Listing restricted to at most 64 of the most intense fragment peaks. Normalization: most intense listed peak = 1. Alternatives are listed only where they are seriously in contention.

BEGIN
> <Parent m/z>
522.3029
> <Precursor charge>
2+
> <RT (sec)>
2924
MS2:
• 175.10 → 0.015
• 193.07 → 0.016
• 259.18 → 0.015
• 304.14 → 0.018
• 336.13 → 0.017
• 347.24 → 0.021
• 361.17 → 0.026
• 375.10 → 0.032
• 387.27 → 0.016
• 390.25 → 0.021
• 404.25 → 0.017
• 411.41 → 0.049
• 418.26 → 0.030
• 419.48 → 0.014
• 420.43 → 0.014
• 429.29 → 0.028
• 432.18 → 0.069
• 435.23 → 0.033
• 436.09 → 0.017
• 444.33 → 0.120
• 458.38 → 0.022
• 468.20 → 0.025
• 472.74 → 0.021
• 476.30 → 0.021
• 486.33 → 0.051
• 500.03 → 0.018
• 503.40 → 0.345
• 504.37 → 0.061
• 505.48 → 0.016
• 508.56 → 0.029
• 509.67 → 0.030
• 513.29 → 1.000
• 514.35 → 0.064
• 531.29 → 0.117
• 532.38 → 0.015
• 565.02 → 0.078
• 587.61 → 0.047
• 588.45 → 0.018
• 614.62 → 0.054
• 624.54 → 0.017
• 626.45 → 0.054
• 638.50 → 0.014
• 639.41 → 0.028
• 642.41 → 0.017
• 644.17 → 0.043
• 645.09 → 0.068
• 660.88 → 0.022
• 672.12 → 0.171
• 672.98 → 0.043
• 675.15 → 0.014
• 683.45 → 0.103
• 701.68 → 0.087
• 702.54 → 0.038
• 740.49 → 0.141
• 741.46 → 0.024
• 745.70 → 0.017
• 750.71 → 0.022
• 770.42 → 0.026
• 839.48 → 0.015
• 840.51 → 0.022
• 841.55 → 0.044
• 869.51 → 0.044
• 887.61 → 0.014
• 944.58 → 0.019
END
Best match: VGFGGIPIQR [almost certain, 99%]
Mods: none
Elemental formula: C48H78N14O12
Precursor error: -1.1 ppm
Share of listed intensity explained: 29%
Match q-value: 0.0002
Protein match: Aldo/keto reductase putative ferredoxin (CD630_05610, Q189A3)
Neutral mass: 1042.591 Da
Order not shown by the fragments: V1-G2, P7-I8
Peak assignments: [(175.10, "y(1)"), (361.17, "b(4)"), (390.25, "a(5)"), (418.26, "b(5)"), (444.33, "y(8)^2"), (503.40, "a(6)"), (531.29, "b(6)"), (532.38, "b(6) 13C"), (626.45, "y(5)"), (683.45, "y(6)"), (740.49, "y(7)"), (741.46, "b(8)"), (841.55, "a(9)"), (869.51, "b(9)")]

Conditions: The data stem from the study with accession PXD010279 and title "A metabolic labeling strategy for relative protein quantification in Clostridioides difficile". Species: Clostridioides difficile 630. Cytosolic protein from sonicated cells, 14N sample mixed 1:1 with 15N heavy standard, SDS-PAGE with 10 gel slices, in-gel trypsin digestion, iRT peptides; nanoLC C18 80 min gradient, LTQ Orbitrap Velos Pro, top-20 DDA. Recorded for this sample: strain: 630Δerm; material: cells; extract: cytosolic protein fraction; medium: brain heart infusion (BHI) complex medium; time: late exponential phase; internal standard: 15N-labelled cells grown on 15N-CDCM. Digestion was done with trypsin. Instrument and fragmentation method: LTQ Orbitrap Velos, CID. MS2 resolution: low (0.5 m/z tolerance).